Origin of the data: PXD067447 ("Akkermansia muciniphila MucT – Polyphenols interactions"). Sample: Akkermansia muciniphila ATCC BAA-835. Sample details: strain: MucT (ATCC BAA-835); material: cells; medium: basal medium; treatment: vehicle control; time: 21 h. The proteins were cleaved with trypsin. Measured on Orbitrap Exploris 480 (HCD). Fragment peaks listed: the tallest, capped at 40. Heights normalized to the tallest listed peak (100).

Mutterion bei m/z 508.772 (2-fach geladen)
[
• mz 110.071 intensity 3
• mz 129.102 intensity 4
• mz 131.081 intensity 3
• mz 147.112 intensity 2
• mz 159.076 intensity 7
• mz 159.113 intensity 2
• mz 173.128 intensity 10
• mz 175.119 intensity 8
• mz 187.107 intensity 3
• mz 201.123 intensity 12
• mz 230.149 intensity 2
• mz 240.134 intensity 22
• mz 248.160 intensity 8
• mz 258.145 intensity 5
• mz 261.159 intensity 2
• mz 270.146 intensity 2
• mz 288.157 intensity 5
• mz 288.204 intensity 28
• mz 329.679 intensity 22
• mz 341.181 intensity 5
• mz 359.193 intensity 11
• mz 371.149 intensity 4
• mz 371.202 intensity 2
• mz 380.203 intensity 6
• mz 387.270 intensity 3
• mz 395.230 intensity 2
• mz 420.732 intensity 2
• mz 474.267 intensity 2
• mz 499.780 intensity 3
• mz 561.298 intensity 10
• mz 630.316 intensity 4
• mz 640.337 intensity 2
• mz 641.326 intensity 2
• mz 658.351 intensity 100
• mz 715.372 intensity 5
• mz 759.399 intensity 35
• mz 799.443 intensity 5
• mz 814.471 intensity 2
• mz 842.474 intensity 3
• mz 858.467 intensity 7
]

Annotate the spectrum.
175.119 [y1] | 288.204 [y2] | 474.267 [y4] | 561.298 [y5] | 658.351 [y6] | 329.679 [y6^2] | 759.399 [y7] | 380.203 [y7^2] | 858.467 [y8] | 159.076 [b2] | 258.145 [b3] | 359.193 [b4] | 640.337 [y6-18] | 641.326 [y6-17] | 371.202 [y7-18^2] | 420.732 [y8-18^2] | 240.134 [b3-18] | 341.181 [b4-18] | 131.081 [a2] | 230.149 [a3] | 159.113 [SV-28 internal] | 173.128 [VT-28 internal] | 187.107 [SV internal] | 201.123 [VT internal] | 270.146 [SVT-18 internal] | 288.157 [SVT internal]

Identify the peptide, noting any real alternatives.
ASVTPSADLR
Reliability: 99%
Next best: none

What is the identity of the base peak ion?
For m/z 658.351, the assignment is y6: the last 6 residues (PSADLR), charge 1+.

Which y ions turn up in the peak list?
y1, y2, y4, y5, y6, y7 and y8.